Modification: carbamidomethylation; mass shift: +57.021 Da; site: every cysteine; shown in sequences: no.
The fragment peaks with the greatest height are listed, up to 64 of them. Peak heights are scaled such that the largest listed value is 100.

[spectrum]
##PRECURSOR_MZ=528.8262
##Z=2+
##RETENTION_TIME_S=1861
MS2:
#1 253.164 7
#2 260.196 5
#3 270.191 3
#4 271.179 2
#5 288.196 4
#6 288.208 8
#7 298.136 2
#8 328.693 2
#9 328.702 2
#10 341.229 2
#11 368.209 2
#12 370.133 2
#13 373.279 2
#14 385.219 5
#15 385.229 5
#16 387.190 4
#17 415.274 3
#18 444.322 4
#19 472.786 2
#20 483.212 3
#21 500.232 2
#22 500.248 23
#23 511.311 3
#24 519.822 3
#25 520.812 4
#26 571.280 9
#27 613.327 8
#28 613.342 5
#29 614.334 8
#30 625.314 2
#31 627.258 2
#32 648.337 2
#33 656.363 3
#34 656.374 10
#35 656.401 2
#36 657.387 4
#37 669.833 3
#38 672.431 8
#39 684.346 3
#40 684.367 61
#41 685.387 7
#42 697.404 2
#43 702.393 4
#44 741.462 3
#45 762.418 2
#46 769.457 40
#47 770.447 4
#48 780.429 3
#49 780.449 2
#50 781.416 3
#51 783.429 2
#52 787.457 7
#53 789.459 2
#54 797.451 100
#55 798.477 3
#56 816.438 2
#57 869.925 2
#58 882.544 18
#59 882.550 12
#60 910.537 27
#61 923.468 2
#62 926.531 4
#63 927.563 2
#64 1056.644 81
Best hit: LDRDIALLK (70%) or LRDDIALLK (30%)
These differ by one swap of neighbours.
Explained peaks for the first candidate:
797.451,b7
1056.644,prec
684.367,b6
769.457,a7
910.537,b8
500.248,b4
882.544,a8
656.374,a6
672.431,y6
613.327,b5
385.219,b3
260.196,y2
444.322,y4
926.531,y8-NH3
519.822,prec-H2O^2
483.212,b4-NH3
780.429,b7-NH3
373.279,y3

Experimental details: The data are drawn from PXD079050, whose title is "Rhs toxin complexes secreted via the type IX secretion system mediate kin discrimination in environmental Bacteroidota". Taxonomy: Chryseobacterium nematophagum. Sample details: material: culture supernatant (secreted proteins); time: overnight culture; extract: TCA precipitation. The proteins had been digested by trypsin. Which instrument? timsTOF HT.